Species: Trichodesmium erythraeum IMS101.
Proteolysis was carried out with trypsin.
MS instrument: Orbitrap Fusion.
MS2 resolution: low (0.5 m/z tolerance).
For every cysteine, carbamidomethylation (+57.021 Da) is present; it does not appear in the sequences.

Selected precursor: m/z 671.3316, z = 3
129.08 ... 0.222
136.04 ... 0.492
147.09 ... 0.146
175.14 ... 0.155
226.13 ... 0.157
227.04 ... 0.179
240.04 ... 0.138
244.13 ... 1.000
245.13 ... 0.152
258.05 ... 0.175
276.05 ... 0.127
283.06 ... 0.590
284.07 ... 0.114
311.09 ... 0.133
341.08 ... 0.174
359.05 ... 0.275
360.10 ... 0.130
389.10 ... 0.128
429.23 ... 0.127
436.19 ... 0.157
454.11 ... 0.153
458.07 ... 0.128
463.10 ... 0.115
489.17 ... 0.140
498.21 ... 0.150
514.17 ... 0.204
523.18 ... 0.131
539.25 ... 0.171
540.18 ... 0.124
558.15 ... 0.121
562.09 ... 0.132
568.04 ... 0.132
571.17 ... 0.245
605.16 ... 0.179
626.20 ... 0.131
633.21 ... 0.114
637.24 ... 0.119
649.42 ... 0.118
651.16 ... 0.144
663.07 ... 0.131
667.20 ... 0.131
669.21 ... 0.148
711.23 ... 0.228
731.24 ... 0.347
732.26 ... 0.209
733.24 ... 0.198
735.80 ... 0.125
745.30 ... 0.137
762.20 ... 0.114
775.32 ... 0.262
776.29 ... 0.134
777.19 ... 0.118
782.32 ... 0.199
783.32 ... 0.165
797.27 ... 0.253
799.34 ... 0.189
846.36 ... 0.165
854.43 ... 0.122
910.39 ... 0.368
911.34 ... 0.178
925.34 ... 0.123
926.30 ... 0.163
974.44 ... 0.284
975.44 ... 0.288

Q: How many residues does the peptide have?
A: It has 19 residues.

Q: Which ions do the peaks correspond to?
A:
147.09	y1
244.13	y2
359.05	y3
458.07	y4
571.17	y5
775.32	y7
846.36	y8
974.44	y10
311.09	b2
669.21	b6
797.27	b7
925.34	b8
129.08	y1-18
226.13	y2-18
227.04	y2-17
341.08	y3-18
283.06	a2
136.04	Y immonium
776.29	y7 isotope

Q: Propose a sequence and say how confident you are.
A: YFGEATQQLGAAGM(+15.99)LVDPK
Reliability: 0.99

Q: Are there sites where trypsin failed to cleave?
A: Zero.

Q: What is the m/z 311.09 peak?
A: What appears at m/z 311.09 is b2, namely the first 2 residues (YF), charge 1+.